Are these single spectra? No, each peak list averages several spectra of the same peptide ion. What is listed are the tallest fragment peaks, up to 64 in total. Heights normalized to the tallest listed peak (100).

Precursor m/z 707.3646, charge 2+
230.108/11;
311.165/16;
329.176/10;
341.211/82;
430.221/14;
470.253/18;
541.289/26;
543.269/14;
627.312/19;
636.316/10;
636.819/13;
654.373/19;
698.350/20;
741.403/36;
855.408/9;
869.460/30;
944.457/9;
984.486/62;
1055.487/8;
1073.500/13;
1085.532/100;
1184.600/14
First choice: AASVTDQSIAEPPK
Confidence in the match: secure
Modifications: none | Elemental formula: C60H100N16O23 | Explained intensity: 100%
Interpreted peaks: y3 = 341.211, y4 = 470.253, y5 = 541.289, y6 = 654.373, y7 = 741.403, y8 = 869.460, y9 = 984.486, y10 = 1085.532, y10^2+ = 543.269, y11 = 1184.600, y12^2+ = 636.316, b3 = 230.108, b4 = 329.176, b5 = 430.221, b10 = 944.457, b11 = 1073.500, y12-18^2+ = 627.312, b4-18 = 311.165, b9-18 = 855.408, b11-18 = 1055.487, p-18^2+ = 698.350, y12^2+ 13C = 636.819

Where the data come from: The specimen is from Zea mays. Frag. method: CID.